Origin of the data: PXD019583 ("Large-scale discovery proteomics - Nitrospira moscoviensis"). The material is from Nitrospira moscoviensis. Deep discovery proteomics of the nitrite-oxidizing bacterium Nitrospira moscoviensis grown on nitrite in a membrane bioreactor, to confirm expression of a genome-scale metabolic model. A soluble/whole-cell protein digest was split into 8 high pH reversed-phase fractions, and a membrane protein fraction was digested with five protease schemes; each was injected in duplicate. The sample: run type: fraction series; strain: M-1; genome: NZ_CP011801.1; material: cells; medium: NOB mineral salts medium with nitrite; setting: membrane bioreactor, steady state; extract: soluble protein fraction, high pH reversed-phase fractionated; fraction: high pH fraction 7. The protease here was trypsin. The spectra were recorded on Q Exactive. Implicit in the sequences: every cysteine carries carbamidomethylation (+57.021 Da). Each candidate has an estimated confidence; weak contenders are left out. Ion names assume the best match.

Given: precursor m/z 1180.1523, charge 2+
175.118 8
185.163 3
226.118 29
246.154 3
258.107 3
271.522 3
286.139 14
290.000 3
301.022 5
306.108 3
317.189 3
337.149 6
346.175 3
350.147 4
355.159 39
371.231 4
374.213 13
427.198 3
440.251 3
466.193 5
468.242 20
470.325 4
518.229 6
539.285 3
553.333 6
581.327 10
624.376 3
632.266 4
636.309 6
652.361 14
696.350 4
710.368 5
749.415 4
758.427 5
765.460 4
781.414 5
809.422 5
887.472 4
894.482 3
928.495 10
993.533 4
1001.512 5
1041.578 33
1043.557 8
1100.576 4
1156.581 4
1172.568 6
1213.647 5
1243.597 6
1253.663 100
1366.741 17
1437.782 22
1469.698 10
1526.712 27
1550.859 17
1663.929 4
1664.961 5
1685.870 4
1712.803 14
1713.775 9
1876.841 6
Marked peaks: y_1 = 175.12 | y_2 = 246.15 | y_3 = 317.19 | y_9 = 928.50 | y_10 = 1041.58 | y_12 = 1253.66 | y_13 = 1366.74 | y_14 = 1437.78 | y_15 = 1550.86 | y_16 = 1663.93 | b_6 = 696.35 | a_2 = 185.16 | int. EPQ-H2O = 337.15 | int. EPQ = 355.16 | int. LEPQ = 468.24 | int. PQELL = 581.33 | int. PQELLA = 652.36
Proposed peptides:
1. VLEPQELLALPDLPAALMQAAR	good, 90%
PTMs: none
Formula: C106H179N27O31S
Calculated monoisotopic mass: 2358.2981 Da
Matched intensity: 53%
Cleavages seen: 10 of 21
Protein: Pyridoxamine 5'-phosphate oxidase N-terminal domain-containing protein (NITMOv2_1496, A0A0K2GBG9)
Location: 128-149
Protein's organism: Nitrospira moscoviensis
Precursor neutral mass: 2358.290 Da
Order taken from the database: V1-E6, P11-D12, P14-Q19
Another precursor seems to contribute: LGDISYWGPEAEFFIFDQAR (2+), giving b_3 = 286.14 | y_3 = 374.21 | y_9 = 1172.57 | y_10 = 1243.60 | y_12 = 1469.70 | y_13 = 1526.71